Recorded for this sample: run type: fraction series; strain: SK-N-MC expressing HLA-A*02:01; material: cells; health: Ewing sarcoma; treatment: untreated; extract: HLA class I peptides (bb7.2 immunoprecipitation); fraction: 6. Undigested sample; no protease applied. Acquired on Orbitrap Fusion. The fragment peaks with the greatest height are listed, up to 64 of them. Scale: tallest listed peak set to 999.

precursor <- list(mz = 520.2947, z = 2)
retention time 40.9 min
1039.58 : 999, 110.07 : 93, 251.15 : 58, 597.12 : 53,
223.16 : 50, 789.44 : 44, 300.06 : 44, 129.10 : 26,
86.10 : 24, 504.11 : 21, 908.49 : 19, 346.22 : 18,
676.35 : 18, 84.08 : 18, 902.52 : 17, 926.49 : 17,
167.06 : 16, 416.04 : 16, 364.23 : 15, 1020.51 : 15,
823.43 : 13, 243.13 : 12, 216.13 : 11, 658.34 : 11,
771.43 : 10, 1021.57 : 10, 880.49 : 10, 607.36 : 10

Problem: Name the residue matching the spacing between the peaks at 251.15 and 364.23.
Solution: Subtraction gives 113.08, which matches the residue mass of leucine or isoleucine (L/I) (113.08).

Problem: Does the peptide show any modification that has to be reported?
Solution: Modifications to report: none.

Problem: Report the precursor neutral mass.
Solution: 1038.575 Da, the result of (m/z minus 1.00728) times 2.

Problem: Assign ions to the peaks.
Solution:
mz,ion
1039.58,precursor
110.07,immonium H
251.15,b2
223.16,a2
789.44,y7
86.10,immonium L/I
908.49,b8
346.22,b3-H2O
676.35,y6
84.08,immonium K-NH3
902.52,y8
364.23,b3
243.13,y2-H2O
658.34,y6-H2O
771.43,y7-H2O
880.49,a8

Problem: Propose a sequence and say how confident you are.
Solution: HLISKAEEI
Confidence: probable, 95%

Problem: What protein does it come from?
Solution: HEAT repeat-containing protein 1 (HEATR1, Q9H583), residues 958 to 966.

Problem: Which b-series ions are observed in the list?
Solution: b2, b3 and b8.